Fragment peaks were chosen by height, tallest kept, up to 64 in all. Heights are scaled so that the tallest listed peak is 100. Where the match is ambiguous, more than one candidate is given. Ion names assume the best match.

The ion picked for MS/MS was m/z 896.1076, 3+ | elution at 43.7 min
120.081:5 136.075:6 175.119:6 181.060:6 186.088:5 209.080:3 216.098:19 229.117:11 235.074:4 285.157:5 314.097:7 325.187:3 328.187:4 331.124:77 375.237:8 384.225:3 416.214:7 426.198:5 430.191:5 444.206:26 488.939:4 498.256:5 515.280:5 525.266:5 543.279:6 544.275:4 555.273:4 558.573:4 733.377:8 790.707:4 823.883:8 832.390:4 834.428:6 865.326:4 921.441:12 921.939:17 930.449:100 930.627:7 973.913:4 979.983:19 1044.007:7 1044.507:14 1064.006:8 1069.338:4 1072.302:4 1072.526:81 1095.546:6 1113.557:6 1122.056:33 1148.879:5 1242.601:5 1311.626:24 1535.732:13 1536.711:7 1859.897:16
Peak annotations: immonium F (120.081), y1 (175.119), internal-GGA (186.088), b2 (216.098), internal-DL (229.117), internal-VGGA (285.157), b3-NH3 (314.097), internal-PVQ (325.187), internal-DLV (328.187), b3 (331.124), y3 (375.237), a4 (416.214), b4-H2O (426.198), b4 (444.206), a5 (515.280), b5-H2O (525.266), b5 (543.279), y7 (733.377), y15-NH3^2+ (823.883), y15^2+ (832.390), y8 (834.428), y17-H2O^2+ (921.441), y17-NH3^2+ (921.939), y17^2+ (930.449), y18^2+ (979.983), y20^2+ (1044.007), y20^2+ 13C (1044.507), y21-NH3^2+ (1064.006), y21^2+ (1072.526), y10 (1095.546), y22-NH3^2+ (1113.557), y22^2+ (1122.056), y12 (1311.626), y14 (1535.732), y17 (1859.897)
Match: SQDLVGGAVPVQSHSENFTAATDLSR
Confidence in the match: 0.99
Modified residues: none
Formula: C113H180N34O42
Intensity explained: 87%
Backbone bonds with an ion: 15 of 25
Source protein: Tumor necrosis factor receptor superfamily member 19 (TNFRSF19, Q9NS68)
Residues: 352-377
Organism: Homo sapiens

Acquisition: The sample material stems from Homo sapiens. Which fragmentation method? HCD.